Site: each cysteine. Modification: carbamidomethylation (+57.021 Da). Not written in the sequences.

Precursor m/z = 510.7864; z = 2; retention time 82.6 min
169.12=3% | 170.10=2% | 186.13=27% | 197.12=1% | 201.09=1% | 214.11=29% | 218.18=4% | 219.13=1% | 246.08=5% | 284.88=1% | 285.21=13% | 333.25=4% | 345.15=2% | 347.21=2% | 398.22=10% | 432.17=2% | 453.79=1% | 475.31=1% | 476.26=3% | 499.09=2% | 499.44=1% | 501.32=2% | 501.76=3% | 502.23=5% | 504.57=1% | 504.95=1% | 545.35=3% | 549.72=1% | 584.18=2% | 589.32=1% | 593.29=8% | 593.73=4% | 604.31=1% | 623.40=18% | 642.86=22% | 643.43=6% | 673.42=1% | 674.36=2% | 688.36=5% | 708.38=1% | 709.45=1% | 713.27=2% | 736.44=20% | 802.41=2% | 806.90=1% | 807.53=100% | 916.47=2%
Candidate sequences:
#1 NVALFESLK [0.99]
Modifications: none
Molecular formula: C47H77N11O14
Calculated mass: 1019.5651 Da
Precursor error: -6.8 ppm
Share of listed intensity explained: 69%
Cleavages seen: 5 of 8
Protein match: GS catalytic domain-containing protein (AB1Y20_008876, A0AB34ISR6)
Precursor neutral mass: 1019.558 Da
Order taken from the database: N1-V2, S7-K9
Fragment annotation: 347.21 y3, 476.26 y4, 623.40 y5, 736.44 y6, 807.53 y7, 214.11 b2, 285.21 b3, 398.22 b4, 545.35 b5, 674.36 b6, 186.13 a2, 501.76 parent-18(2+)

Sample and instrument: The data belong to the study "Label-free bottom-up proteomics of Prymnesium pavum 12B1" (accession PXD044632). The specimen is from Prymnesium parvum. Sample conditions: strain: 12B1; material: lyophilized cell pellet; extract: tryptic peptides (urea/SDS lysate). Cleavage enzyme: trypsin. The instrument in this experiment was Orbitrap Fusion; ions were fragmented by CID. Low-resolution MS/MS; allow 0.5 m/z on fragment masses.